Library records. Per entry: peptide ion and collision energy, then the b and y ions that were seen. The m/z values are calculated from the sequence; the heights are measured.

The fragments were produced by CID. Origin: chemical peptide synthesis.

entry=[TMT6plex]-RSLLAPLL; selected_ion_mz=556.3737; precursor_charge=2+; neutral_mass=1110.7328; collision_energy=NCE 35
mz	relative abundance	ion
245.186	50	y2+
342.239	300	y3+
350.239	80	b4++
386.271	310	b1+
413.276	70	y4+
434.284	939	b6++
473.303	20	b2+
490.826	999	b7++
586.387	40	b3+
699.471	210	b4+
770.509	849	b5+
980.645	80	b7+

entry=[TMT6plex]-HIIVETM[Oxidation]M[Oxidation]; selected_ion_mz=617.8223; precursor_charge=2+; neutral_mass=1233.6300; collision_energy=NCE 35
mz	relative abundance	ion
313.089	240	y2+
346.736	10	b4++
367.229	60	b1+
411.258	70	b5++
414.136	529	y3+
461.782	150	b6++
480.313	200	b2+
535.299	420	b7++
543.179	240	y4+
593.397	659	b3+
642.247	300	y5+
692.466	999	b4+
755.331	80	y6+
821.508	899	b5+
868.415	40	y7+
922.556	320	b6+
1069.591	200	b7+

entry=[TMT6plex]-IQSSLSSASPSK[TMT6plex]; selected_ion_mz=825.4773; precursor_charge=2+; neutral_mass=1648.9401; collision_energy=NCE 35
mz	relative abundance	ion
343.254	260	b1+
376.276	260	y1+
446.750	10	y7++
463.308	70	y2+
471.313	310	b2+
546.809	10	y9++
558.345	170	b3+
560.361	999	y3+
645.377	290	b4+
647.393	609	y4+
718.430	310	y5+
758.461	310	b5+
805.462	340	y6+
845.493	270	b6+
892.494	609	y7+
932.525	170	b7+
1003.562	360	b8+
1005.578	240	y8+
1090.594	649	b9+
1092.610	240	y9+
1179.642	330	y10+
1274.679	80	b11+
1307.700	320	y11+

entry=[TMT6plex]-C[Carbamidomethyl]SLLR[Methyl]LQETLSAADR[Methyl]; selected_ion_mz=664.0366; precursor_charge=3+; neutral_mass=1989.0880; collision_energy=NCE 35
mz	relative abundance	ion
189.135	40	y1+
304.162	10	y2+
323.680	10	y6++
374.203	40	y7++
375.199	30	y3+
390.201	20	b1+
437.263	30	b5++
438.725	50	y8++
446.236	30	y4+
477.233	30	b2+
493.805	30	b6++
502.754	20	y9++
533.268	110	y5+
557.834	50	b7++
559.296	30	y10++
590.317	130	b3+
622.355	160	b8++
644.354	90	y11++
646.352	180	y6+
672.879	70	b9++
700.896	20	y12++
703.401	100	b4+
729.421	90	b10++
747.400	110	y7+
757.438	30	y13++
772.937	90	b11++
800.954	110	y14++
808.456	130	b12++
843.974	110	b13++
873.518	40	b5+
876.442	80	y8+
901.488	999	b14++
986.602	40	b6+
1004.501	20	y9+
1114.660	10	b7+
1117.585	40	y10+

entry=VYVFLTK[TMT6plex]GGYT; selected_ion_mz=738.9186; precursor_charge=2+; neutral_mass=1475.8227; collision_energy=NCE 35
mz	relative abundance	ion
263.139	20	b2+
283.129	30	y2+
362.207	30	b3+
397.172	50	y4+
484.784	10	y7++
509.276	20	b4+
540.836	30	b7++
558.319	50	y8++
569.347	10	b8++
597.858	110	b9++
607.853	100	y9++
622.360	130	b5+
679.390	999	b10++
689.384	90	y10++
723.408	60	b6+
754.430	80	y5+
855.477	140	y6+
968.561	50	y7+
1080.666	220	b7+
1115.630	40	y8+
1137.687	30	b8+
1194.708	50	b9+

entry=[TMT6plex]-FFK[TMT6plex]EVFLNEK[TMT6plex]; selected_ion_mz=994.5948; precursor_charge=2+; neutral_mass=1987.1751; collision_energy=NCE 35
mz	relative abundance	ion
376.276	549	y1+
377.239	220	b1+
489.795	20	y6++
505.318	490	y2+
524.307	120	b2+
555.342	90	b5++
619.361	559	y3+
628.876	190	b6++
685.418	80	b7++
732.445	629	y4+
742.439	240	b8++
806.961	809	b9++
879.514	999	y5+
881.565	609	b3+
978.582	529	y6+
1010.608	859	b4+
1107.625	529	y7+
1109.676	689	b5+
1256.744	639	b6+
1369.828	509	b7+
1464.883	200	y8+
1483.871	320	b8+
1611.951	270	y9+
1612.914	579	b9+

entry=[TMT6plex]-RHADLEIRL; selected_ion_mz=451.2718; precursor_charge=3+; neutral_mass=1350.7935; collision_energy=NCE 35
mz	relative abundance	ion
262.169	55	b2++
288.203	83	y2+
297.687	28	b3++
355.201	999	b4++
386.271	55	b1+
401.287	361	y3+
411.743	55	b5++
415.243	638	y7++
476.264	943	b6++
483.772	55	y8++
530.330	55	y4+
532.806	83	b7++
643.414	250	y5+

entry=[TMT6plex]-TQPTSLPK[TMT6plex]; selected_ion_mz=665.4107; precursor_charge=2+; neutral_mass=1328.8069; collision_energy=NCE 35
mz	relative abundance	ion
331.218	170	b1+
376.276	120	y1+
387.750	20	y5++
459.276	549	b2+
473.328	999	y2+
500.305	20	y7++
556.329	60	b3+
586.413	110	y3+
673.445	60	y4+
744.409	160	b5+
774.492	50	y5+
857.493	390	b6+
871.545	879	y6+
954.546	20	b7+
999.604	90	y7+

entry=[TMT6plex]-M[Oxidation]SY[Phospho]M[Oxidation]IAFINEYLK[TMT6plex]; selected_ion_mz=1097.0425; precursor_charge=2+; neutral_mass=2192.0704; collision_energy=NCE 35
mz	relative abundance	ion
376.276	929	y1+
377.206	280	b1+
464.238	30	b2+
489.360	280	y2+
504.800	40	y6++
613.853	10	y8++
652.423	569	y3+
670.395	100	y9++
707.267	110	b3+
743.912	160	y10++
781.466	390	y4+
854.303	559	b4+
865.427	250	y11++
895.509	999	y5+
967.387	609	b5+
1008.593	959	y6+
1038.424	410	b6+
1155.661	629	y7+
1185.492	400	b7+
1226.698	669	y8+
1298.576	430	b8+
1339.782	150	y9+
1412.619	280	b9+
1486.818	120	y10+
1541.662	200	b10+
1704.725	140	b11+
1729.847	20	y11+
1816.879	180	y12+
1817.809	440	b12+

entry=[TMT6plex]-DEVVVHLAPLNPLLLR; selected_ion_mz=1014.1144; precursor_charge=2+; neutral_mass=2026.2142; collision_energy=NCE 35
mz	relative abundance	ion
345.197	110	b1+
474.240	330	b2+
514.371	20	y4+
546.816	30	b8++
573.308	480	b3+
611.424	110	y5+
628.896	20	y11++
672.377	819	b4+
708.906	80	b11++
725.467	50	y6+
757.432	20	b12++
771.445	849	b5+
813.974	50	b13++
838.551	50	y7+
842.019	70	y15++
870.516	60	b14++
908.504	699	b6+
927.059	20	b15++
935.604	999	y8+
1006.641	380	y9+
1021.588	190	b7+
1092.625	500	b8+
1119.725	559	y10+
1256.784	979	y11+
1302.762	30	b10+
1355.852	450	y12+
1416.805	70	b11+
1454.921	230	y13+
1553.989	80	y14+
1683.032	60	y15+
1740.026	10	b14+
1853.110	40	b15+

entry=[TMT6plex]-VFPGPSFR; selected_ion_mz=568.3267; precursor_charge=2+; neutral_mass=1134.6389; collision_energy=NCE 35
mz	relative abundance	ion
175.119	160	y1+
253.640	10	y4++
322.187	50	y2+
329.239	589	b1+
330.677	60	y6++
404.211	10	y7++
476.307	799	b2+
506.272	210	y4+
563.294	30	y5+
573.360	10	b3+
630.381	420	b4+
660.346	919	y6+
727.434	10	b5+
807.415	999	y7+
814.466	250	b6+
961.534	330	b7+

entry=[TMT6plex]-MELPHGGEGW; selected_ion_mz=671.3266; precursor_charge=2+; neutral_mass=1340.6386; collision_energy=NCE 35
mz	relative abundance	ion
205.097	20	y1+
262.119	50	y2+
361.211	20	b1+
391.161	20	y3+
419.228	210	b5++
448.183	260	y4+
476.250	260	b7++
490.253	220	b2+
491.225	30	y9++
505.204	120	y5+
540.771	999	b8++
569.282	809	b9++
603.337	549	b3+
642.263	70	y6+
700.390	90	b4+
739.316	220	y7+
837.449	529	b5+
852.400	60	y8+
894.471	70	b6+
951.492	30	b7+
981.442	20	y9+

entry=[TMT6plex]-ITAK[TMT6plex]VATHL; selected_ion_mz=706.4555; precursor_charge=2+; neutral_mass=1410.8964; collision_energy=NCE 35
mz	relative abundance	ion
269.161	80	y2+
343.254	100	b1+
370.208	40	y3+
436.802	60	b4++
441.246	40	y4+
444.302	50	b2+
486.336	110	b5++
515.339	30	b3+
521.855	250	b6++
535.332	40	y8++
540.314	40	y5+
572.379	490	b7++
640.908	999	b8++
872.597	80	b4+
897.572	50	y6+
968.609	70	y7+
971.665	90	b5+
1042.703	130	b6+
1069.657	210	y8+
1143.750	150	b7+

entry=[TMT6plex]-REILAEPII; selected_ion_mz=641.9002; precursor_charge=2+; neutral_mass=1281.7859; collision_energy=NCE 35
mz	relative abundance	ion
245.186	20	y2+
342.239	100	y3+
371.245	30	b4++
386.271	20	b1+
406.763	130	b5++
471.281	509	y4+
515.314	30	b2+
519.811	999	b7++
576.353	480	b8++
741.482	50	b4+
812.519	110	b5+
941.562	410	b6+
1151.699	20	b8+